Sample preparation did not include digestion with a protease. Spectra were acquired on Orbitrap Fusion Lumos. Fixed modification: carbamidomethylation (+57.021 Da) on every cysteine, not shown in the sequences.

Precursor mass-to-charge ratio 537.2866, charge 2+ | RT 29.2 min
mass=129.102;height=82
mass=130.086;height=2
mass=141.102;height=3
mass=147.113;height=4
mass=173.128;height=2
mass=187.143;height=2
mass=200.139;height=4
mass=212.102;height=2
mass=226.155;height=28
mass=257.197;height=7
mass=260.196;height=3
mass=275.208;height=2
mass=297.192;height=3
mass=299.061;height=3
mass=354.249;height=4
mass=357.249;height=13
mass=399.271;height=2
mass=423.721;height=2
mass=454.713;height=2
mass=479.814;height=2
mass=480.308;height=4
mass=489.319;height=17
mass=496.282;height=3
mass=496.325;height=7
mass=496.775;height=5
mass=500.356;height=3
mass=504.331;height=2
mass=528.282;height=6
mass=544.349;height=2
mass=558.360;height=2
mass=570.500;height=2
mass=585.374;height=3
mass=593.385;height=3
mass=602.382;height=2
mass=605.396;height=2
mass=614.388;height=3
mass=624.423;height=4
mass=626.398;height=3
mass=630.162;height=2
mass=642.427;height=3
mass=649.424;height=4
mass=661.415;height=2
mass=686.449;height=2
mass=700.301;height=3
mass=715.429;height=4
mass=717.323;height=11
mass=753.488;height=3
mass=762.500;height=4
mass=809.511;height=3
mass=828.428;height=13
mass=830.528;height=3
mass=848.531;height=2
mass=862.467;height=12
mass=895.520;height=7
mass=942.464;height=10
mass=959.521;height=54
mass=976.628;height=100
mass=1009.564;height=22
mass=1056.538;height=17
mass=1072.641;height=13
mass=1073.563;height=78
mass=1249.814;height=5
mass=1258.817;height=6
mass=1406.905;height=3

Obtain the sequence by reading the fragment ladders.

Taking the precursor at m/z 537.2866 with its charge of 2+, we get a neutral mass of 1072.559 Da.

y series (read from the C-terminus; start 19.018, water plus a proton):
y2 260.196: +241.178 = a mass that would fit K + L/I
y3 357.249: +97.053 = P
y5 614.388: +257.139 = a mass that would fit E + K, or R + T
y6 715.429: +101.041 = T
y7 862.467: +147.038 = M(+15.99)
y8 959.521: +97.054 = P
MH+ exceeds the last y ion by 114.04, corresponding to N

b series read N-terminus first; origin at a proton (1.007):
b2 212.102: +211.095 = a mass that would fit N + P
b? 717.323: +505.221 = a gap, not read here
b? 942.464: +225.141 = a mass that would fit K + P
Between the last b ion and the whole peptide (MH+ - H2O): 113.09 = L/I

Between the cleavages of b 942.464 and y 260.196, by the precursor mass: 128.09 = K

What the steps support is NPM(+15.99)T(257.139 Da)PKL; they leave the rest open. Read L as L or I.

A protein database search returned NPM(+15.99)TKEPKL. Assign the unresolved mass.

- KE: calculated 257.138, observed 257.139
Its calculated mass is 1072.559 Da, and the precursor gives 1072.559.

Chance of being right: 0.99
Ions assigned: 212.102 b2, 260.196 y2, 357.249 y3, 528.282 parent-H2O++, 614.388 y5, 700.301 b6-NH3, 715.429 y6, 717.323 b6, 862.467 y7, 895.520 y8-CH4SO, 942.464 b8, 959.521 y8, 1073.563 parent